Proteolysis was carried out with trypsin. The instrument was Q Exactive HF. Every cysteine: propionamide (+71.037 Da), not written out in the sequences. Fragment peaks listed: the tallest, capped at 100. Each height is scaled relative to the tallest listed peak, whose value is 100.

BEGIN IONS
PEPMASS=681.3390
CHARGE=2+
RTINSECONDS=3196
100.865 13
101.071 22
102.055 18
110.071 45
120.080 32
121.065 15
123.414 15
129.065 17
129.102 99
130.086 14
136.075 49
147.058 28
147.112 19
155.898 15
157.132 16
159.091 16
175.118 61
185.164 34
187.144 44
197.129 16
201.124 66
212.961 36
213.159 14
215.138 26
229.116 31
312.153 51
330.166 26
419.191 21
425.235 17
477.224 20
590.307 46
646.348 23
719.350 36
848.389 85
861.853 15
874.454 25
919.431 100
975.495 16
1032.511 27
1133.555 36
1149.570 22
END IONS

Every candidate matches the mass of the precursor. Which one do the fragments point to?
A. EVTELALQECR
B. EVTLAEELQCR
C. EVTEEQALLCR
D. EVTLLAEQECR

EVTLAEELQCR, choice B. b and y ions with a match: 6 for A, 10 for B, 5 for C and 6 for D.

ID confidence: 99%
Matched peaks: Q immonium 101.071, a1+ 102.055, y1+ 175.118, int(TL-CO) 187.144, int(TL-H2O) 197.129, a2+ 201.124, int(TL) 215.138, b2+ 229.116, b3-H2O+ 312.153, b3+ 330.166, b4-H2O+ 425.235, y3+ 477.224, y4+ 590.307, y5+ 719.350, y6+ 848.389, y7+ 919.431, y8+ 1032.511, y9+ 1133.555